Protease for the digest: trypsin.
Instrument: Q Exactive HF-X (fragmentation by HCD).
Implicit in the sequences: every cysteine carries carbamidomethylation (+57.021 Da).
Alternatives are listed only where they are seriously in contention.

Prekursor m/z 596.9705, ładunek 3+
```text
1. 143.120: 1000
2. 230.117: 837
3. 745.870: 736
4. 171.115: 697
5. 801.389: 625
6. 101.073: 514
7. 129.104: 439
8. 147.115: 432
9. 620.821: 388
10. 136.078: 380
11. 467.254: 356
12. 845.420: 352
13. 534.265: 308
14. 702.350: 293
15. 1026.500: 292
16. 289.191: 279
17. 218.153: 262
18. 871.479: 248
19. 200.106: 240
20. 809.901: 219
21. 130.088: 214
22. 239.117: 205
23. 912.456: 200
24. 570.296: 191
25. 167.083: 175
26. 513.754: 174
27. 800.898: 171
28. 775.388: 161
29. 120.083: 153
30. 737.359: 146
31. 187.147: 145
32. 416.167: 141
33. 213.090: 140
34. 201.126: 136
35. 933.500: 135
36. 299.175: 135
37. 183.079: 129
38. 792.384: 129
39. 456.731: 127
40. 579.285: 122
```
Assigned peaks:
- y1, 147.115
- y2, 218.153
- y3, 289.191
- y7, 775.388
- y8, 912.456
- y8^2+, 456.731
- y9, 1026.500
- y9^2+, 513.754
- y10^2+, 570.296
- y11^2+, 620.821
- y12^2+, 702.350
- y13^2+, 745.870
- y14^2+, 809.901
- y15^2+, 845.420
- b2, 171.115
- b3, 299.175
- y1-H2O, 129.104
- y1-NH3, 130.088
- y2-NH3, 201.126
- y13-NH3^2+, 737.359
- y14-H2O^2+, 800.898
- y14-NH3^2+, 801.389
- a2, 143.120
- int AQ, 200.106
- Q immonium, 101.073
- Y immonium, 136.078
Proposed sequence: VAQSYTLNHDELEAAK
Chance of being right: 99%
Runners-up: nothing close
PTMs: none
Monoisotopic mass: 1787.8690 Da
Mass error: +11.5 ppm
Matched intensity: 73%
Protein match: Septation ring formation regulator EzrA (ezrA, A0AAW9JUH8)
Position in protein: 337-352
Organism: Carnobacterium maltaromaticum
Observed mass: 1787.890 Da
Order taken from the database: D10-E13